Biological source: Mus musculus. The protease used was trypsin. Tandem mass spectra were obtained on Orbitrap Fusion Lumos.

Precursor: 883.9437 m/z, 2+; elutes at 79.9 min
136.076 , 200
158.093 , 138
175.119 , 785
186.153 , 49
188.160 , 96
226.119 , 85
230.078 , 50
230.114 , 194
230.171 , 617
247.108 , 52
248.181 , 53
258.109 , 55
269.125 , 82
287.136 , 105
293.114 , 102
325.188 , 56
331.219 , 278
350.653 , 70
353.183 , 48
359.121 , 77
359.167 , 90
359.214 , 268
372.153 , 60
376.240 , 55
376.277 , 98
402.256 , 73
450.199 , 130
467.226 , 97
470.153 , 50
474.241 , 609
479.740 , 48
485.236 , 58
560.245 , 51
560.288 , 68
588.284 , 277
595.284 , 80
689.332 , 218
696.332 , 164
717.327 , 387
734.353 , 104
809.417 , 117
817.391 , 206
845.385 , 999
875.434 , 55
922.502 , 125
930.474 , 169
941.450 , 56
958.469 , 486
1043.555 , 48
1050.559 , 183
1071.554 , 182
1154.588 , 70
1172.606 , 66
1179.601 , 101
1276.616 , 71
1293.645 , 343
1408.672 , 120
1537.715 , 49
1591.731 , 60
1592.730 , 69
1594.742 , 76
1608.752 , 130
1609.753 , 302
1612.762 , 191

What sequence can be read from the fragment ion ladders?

The precursor at m/z 883.9437, charge 2+, has a neutral mass of 1765.873 Da.

y ladder (C-terminus first), start = water + proton (19.018):
y1 175.119: +156.101 = R
y3 467.226: +292.107 = perhaps E + Y (order unknown)
y4 595.284: +128.058 = Q
y5 696.332: +101.048 = T
y6 809.417: +113.085 = L/I
y7 922.502: +113.085 = L/I
y8 1050.559: +128.057 = Q
y9 1179.601: +129.042 = E
y10 1293.645: +114.044 = N
y11 1408.672: +115.027 = D
From the end of the y ladder to the whole peptide (MH+): 358.21 = E with the terminal +229.16

b series read N-terminus first; origin at a proton (1.007):
b1 359.214: +358.207 = E with the terminal +229.16
b2 474.241: +115.027 = D
b3 588.284: +114.043 = N
b4 717.327: +129.043 = E
b5 845.385: +128.058 = Q
b6 958.469: +113.084 = L/I
b7 1071.554: +113.085 = L/I
b8 1172.606: +101.052 = T

Together the steps give [TMT6plex]-EDNEQLLTQ<gap 292.107>R, with each open stretch written as its mass. L is written for L/I.

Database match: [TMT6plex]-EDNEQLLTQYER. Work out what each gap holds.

292.107: YE, 292.106 by calculation
The whole peptide comes to 1765.869 Da, against 1765.873 measured.

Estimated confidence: 0.99
Assigned peaks:
845.385	b5+
175.119	y1+
230.171	intact tag
474.241	b2+
958.469	b6+
717.327	b4+
1293.645	y10+
331.219	a1+
588.284	b3+
359.214	b1+
689.332	a4+
817.391	a5+
136.076	Imm-Y
230.114	TQ internal
1050.559	y8+
1071.554	b7+
930.474	a6+
696.332	y5+
158.093	y1-NH3+
450.199	y3-NH3+
922.502	y7+
1408.672	y11+
809.417	y6+
287.136	y2-NH3+
293.114	YE internal
1179.601	y9+
467.226	y3+
595.284	y4+
359.121	DNE internal
1276.616	y10-NH3+
1154.588	b8-H2O+
560.288	a3+
1172.606	b8+
372.153	NEQ internal
485.236	NEQL internal
941.450	b6-NH3+
258.109	EQ internal
875.434	parent-NH3++
230.078	DN internal
1043.555	a7+